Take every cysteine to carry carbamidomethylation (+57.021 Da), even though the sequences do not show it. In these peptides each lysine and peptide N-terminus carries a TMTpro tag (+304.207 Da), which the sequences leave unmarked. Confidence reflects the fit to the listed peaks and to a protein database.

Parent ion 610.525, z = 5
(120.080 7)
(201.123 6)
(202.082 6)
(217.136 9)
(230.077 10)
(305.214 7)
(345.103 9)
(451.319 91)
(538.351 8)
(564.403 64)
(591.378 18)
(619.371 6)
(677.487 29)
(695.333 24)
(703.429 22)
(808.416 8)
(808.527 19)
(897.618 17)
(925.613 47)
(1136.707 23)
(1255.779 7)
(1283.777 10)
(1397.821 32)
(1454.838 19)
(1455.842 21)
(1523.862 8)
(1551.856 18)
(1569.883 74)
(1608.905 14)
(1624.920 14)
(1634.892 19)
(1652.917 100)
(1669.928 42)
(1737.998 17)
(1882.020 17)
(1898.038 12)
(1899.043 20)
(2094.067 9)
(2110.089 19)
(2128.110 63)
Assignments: no ion series assigned
Plausible peptides: no reliable match

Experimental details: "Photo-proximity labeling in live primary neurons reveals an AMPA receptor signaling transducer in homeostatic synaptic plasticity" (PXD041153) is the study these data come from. The origin of the sample is Rattus norvegicus. Recorded for this sample: material: primary neurons. The peptides result from digestion with trypsin. What were the spectra measured on? Orbitrap Exploris 480. Peaks come from MaxQuant's processed lists, in which most multiply charged fragments are given as 1+.